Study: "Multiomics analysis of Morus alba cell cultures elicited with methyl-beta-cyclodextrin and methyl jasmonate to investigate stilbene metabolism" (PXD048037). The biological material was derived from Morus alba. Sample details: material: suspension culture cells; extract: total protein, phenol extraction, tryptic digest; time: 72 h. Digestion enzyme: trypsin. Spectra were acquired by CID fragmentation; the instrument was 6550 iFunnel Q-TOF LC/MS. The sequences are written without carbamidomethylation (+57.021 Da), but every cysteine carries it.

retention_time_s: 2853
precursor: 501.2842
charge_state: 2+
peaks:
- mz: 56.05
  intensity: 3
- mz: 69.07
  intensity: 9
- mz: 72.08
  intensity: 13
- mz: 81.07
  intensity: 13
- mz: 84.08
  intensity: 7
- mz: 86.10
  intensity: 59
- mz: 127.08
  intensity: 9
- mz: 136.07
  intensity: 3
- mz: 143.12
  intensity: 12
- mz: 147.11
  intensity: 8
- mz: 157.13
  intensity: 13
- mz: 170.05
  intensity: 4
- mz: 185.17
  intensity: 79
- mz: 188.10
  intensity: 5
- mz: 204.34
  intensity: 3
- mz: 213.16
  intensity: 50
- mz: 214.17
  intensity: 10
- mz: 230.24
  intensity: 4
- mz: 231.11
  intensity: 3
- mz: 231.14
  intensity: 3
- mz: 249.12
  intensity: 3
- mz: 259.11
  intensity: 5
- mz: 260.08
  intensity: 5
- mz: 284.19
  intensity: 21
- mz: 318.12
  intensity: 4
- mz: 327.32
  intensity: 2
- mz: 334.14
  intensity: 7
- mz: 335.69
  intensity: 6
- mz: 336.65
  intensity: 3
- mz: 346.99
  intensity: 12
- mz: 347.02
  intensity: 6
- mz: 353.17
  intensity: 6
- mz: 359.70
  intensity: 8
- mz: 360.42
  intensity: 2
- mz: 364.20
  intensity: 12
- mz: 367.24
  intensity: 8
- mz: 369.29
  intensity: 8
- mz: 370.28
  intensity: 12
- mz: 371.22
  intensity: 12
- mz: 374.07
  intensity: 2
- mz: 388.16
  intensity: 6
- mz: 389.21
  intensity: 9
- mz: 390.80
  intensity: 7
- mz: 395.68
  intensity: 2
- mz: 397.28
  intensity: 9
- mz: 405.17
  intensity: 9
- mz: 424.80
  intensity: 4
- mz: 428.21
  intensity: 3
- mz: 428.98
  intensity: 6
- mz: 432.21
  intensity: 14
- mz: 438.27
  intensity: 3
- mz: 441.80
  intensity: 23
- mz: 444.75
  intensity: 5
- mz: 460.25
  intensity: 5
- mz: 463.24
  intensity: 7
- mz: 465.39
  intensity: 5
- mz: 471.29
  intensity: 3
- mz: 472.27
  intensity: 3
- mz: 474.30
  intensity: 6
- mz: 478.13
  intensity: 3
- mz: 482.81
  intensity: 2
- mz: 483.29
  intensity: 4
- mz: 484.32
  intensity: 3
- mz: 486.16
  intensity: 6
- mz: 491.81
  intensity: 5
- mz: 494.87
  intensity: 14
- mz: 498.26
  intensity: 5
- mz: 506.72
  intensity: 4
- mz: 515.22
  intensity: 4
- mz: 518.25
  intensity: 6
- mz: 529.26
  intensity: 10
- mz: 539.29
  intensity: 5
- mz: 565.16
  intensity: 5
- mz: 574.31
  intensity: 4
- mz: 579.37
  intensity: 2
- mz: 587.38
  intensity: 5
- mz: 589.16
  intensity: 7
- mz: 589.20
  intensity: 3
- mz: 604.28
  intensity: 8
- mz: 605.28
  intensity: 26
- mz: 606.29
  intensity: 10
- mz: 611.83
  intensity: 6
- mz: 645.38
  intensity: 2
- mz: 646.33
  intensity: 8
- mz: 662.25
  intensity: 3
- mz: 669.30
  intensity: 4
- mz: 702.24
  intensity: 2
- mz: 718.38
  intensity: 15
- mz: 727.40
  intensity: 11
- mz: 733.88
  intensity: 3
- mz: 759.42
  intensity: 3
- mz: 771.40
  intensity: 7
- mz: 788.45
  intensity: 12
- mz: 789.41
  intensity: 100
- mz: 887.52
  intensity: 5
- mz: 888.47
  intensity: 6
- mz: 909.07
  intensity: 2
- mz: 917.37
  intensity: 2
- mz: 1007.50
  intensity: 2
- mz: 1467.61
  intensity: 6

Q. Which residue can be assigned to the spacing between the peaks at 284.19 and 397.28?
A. The gap comes to 113.09. The residue that fits is leucine or isoleucine (L/I), residue mass 113.08.

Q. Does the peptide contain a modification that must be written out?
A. Negative.

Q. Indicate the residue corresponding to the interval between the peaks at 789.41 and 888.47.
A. Between the peaks lies a gap of 99.06, matching valine (V), for which the residue mass is 99.07.

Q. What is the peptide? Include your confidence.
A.
- IVAISLDDR (prob. 0.99)

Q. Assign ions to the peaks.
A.
* 72.08 = immonium V
* 86.10 = immonium L/I
* 185.17 = a2
* 213.16 = b2
* 284.19 = b3
* 371.22 = int(VAIS)
* 397.28 = b4
* 405.17 = y3
* 444.75 = y8 2+
* 484.32 = b5
* 518.25 = y4
* 579.37 = b6-H2O
* 605.28 = y5
* 718.38 = y6
* 771.40 = y7-H2O
* 789.41 = y7
* 888.47 = y8

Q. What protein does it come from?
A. inorganic diphosphatase (L484_010420, W9QRG5, Morus notabilis), residues 206 to 214.

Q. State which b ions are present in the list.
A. b2, b3, b4 and b5.

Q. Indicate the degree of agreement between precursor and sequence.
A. From the calculated m/z, 501.2849, an error of -1.5 ppm follows.

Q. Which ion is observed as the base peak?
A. The ion y7 gives the peak at m/z 789.41; it corresponds to the last 7 residues (AISLDDR), charge 1+.